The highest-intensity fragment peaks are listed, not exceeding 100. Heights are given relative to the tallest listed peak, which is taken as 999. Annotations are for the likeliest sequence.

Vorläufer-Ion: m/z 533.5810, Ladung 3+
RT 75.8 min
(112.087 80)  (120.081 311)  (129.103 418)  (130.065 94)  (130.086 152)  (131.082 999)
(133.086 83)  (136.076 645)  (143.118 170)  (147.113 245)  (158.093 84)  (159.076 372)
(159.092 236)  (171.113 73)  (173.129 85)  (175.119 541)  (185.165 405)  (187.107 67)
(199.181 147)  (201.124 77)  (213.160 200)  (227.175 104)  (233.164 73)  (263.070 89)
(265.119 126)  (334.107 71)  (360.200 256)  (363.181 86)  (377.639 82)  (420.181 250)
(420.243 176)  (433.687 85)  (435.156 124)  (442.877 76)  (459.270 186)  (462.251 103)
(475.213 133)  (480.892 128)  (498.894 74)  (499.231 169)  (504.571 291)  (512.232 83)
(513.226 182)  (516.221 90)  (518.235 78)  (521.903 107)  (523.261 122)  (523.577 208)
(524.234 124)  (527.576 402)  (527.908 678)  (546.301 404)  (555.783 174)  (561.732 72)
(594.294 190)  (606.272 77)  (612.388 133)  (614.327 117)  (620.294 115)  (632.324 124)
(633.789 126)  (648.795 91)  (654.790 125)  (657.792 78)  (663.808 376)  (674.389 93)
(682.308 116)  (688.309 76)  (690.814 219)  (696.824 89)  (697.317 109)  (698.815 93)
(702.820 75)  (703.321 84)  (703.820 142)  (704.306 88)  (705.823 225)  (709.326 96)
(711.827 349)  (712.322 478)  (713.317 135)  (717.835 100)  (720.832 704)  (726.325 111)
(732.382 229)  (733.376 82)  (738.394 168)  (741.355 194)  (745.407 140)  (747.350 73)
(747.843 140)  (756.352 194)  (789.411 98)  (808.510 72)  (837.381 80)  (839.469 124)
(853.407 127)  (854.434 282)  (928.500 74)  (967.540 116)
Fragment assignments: none
Rank 1: unassigned
Observed mass: 1597.721 Da

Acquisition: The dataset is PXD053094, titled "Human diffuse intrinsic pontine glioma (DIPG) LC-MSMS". Organism: Homo sapiens. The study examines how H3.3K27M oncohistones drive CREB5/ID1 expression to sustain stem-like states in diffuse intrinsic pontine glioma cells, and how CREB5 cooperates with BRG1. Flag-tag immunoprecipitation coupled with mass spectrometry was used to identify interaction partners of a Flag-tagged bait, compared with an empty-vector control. The sample: material: anti-Flag immunoprecipitate from whole-cell lysate; extract: Flag affinity pull-down, SDS-PAGE gel bands. Proteins were proteolysed with trypsin. Run on Q Exactive HF, fragmented with HCD.